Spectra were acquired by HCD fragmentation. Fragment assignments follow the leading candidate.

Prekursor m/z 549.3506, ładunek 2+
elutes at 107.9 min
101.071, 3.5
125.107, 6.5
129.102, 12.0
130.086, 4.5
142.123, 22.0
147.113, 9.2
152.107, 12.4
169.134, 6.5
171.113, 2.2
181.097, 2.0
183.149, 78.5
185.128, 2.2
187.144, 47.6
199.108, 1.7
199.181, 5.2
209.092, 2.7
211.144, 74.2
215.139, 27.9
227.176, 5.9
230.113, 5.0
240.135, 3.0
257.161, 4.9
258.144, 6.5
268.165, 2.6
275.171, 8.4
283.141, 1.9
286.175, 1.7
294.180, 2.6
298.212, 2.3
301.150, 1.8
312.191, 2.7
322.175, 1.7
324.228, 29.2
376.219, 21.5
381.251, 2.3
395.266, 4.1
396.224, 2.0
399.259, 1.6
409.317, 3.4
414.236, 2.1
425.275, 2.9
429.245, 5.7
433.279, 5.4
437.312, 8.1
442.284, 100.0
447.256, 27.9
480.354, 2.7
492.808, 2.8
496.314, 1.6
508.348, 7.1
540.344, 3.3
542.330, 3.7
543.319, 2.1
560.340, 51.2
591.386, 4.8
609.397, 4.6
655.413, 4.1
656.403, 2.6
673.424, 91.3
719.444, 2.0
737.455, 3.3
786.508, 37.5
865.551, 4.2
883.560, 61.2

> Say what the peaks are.
147.113 y1 | 275.171 y2 | 376.219 y3 | 447.256 y4 | 560.340 y5 | 673.424 y6 | 786.508 y7 | 883.560 y8 | 442.284 y8^2+ | 492.808 y9^2+ | 215.139 b2 | 312.191 b3 | 425.275 b4 | 129.102 y1-18 | 130.086 y1-17 | 257.161 y2-18 | 258.144 y2-17 | 429.245 y4-18 | 542.330 y5-18 | 543.319 y5-17 | 655.413 y6-18 | 656.403 y6-17 | 865.551 y8-18 | 433.279 y8-18^2+ | 294.180 b3-18 | 187.144 a2 | 540.344 precursor-18^2+ | 171.113 int TP-28 | 181.097 int TP-18 | 183.149 int PL-28 | 185.128 int LA | 199.108 int TP | 199.181 int LI-28 | 211.144 int PL | 227.176 int LI | 230.113 int TQ | 268.165 int LAT-18 | 283.141 int ATQ-18 | 286.175 int LAT | 298.212 int ILA | 301.150 int ATQ | 324.228 int PLI | 399.259 int ILAT | 414.236 int LATQ | 437.312 int PLIL | 508.348 int PLILA | 609.397 int PLILAT | 101.071 imm Q

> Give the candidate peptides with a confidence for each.
LTPLILATQK
Certainty: firm
Runners-up: none found

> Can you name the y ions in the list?
y1, y2, y3, y4, y5, y6, y7, y8 and y9.

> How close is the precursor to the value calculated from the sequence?
Calculated m/z: 549.3501; error: +1.0 ppm.

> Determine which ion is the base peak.
You are looking at y8^2+ at m/z 442.284, which corresponds to the last 8 residues (PLILATQK), charge 2+.

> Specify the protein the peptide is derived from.
Electron transfer flavoprotein subunit alpha, mitochondrial (ETFA, P13804), residues 92 to 101.